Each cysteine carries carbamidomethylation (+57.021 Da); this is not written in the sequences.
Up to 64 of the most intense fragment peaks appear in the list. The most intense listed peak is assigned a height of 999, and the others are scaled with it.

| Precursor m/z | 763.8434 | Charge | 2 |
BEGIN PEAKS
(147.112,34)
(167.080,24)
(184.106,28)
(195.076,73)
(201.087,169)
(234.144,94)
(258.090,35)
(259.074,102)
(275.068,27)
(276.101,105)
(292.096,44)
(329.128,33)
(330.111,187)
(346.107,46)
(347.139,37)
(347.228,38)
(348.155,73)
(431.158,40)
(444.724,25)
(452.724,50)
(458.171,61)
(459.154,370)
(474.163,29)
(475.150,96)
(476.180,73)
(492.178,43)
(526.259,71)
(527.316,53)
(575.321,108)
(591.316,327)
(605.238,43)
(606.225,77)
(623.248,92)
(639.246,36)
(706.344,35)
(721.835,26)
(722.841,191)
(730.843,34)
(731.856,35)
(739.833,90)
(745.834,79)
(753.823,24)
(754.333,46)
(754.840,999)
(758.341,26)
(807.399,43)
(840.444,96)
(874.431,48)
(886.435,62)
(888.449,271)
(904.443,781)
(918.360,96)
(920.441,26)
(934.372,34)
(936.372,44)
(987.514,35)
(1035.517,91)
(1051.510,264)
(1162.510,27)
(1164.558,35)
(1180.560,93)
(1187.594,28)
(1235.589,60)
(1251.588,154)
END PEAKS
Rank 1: QM(+15.99)AEFPTDPM(+15.99)LSK - 99%
Formula: C65H103N15O23S2
Theoretical neutral mass: 1525.6793 Da
Precursor mass error: -4.6 ppm
Bonds covered: 9 of 12
Protein match: Pre-mRNA-splicing factor ATP-dependent RNA helicase-like protein cdc28 (cdc28, Q10752)
Residues: 833-845
Organism: Schizosaccharomyces pombe
Precursor neutral mass: 1525.672 Da
Assignments:
BEGIN PEAKS
(147.112,34) (y1)
(167.080,24) (unknown)
(184.106,28) (unknown)
(195.076,73) (unknown)
(201.087,169) (int AE)
(234.144,94) (y2)
(258.090,35) (b2-H2O)
(259.074,102) (b2-NH3)
(275.068,27) (unknown)
(276.101,105) (b2)
(292.096,44) (unknown)
(329.128,33) (b3-H2O)
(330.111,187) (b3-NH3)
(346.107,46) (unknown)
(347.139,37) (b3)
(347.228,38) (y3)
(348.155,73) (int AEF)
(431.158,40) (unknown)
(444.724,25) (unknown)
(452.724,50) (y8^2+)
(458.171,61) (b4-H2O)
(459.154,370) (b4-NH3)
(474.163,29) (unknown)
(475.150,96) (unknown)
(476.180,73) (b4)
(492.178,43) (unknown)
(526.259,71) (y9^2+)
(527.316,53) (y5-CH4SO)
(575.321,108) (unknown)
(591.316,327) (y5)
(605.238,43) (b5-H2O)
(606.225,77) (b5-NH3)
(623.248,92) (b5)
(639.246,36) (unknown)
(706.344,35) (y6)
(721.835,26) (unknown)
(722.841,191) (unknown)
(730.843,34) (unknown)
(731.856,35) (unknown)
(739.833,90) (unknown)
(745.834,79) (unknown)
(753.823,24) (unknown)
(754.333,46) (unknown)
(754.840,999) (precursor-H2O^2+)
(758.341,26) (unknown)
(807.399,43) (unknown)
(840.444,96) (y8-CH4SO)
(874.431,48) (unknown)
(886.435,62) (y8-H2O)
(888.449,271) (unknown)
(904.443,781) (y8)
(918.360,96) (b8-H2O)
(920.441,26) (unknown)
(934.372,34) (unknown)
(936.372,44) (b8)
(987.514,35) (y9-CH4SO)
(1035.517,91) (unknown)
(1051.510,264) (y9)
(1162.510,27) (unknown)
(1164.558,35) (unknown)
(1180.560,93) (y10)
(1187.594,28) (y11-CH4SO)
(1235.589,60) (unknown)
(1251.588,154) (y11)
END PEAKS

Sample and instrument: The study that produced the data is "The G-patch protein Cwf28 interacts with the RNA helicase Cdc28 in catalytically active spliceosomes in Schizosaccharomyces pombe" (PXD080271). Sample species: Schizosaccharomyces pombe. Sample conditions: strain: h- cwf28-TAP::KanMX4; genotype: Cwf28 C-terminally TAP-tagged; material: tandem affinity purification eluate from cells; treatment: bait: Cwf28-TAP; medium: YE + 5S, 32 °C; extract: tandem affinity purification, tryptic digest. Digestion enzyme: trypsin. The instrument was LTQ Orbitrap Elite, and the fragmentation method was HCD.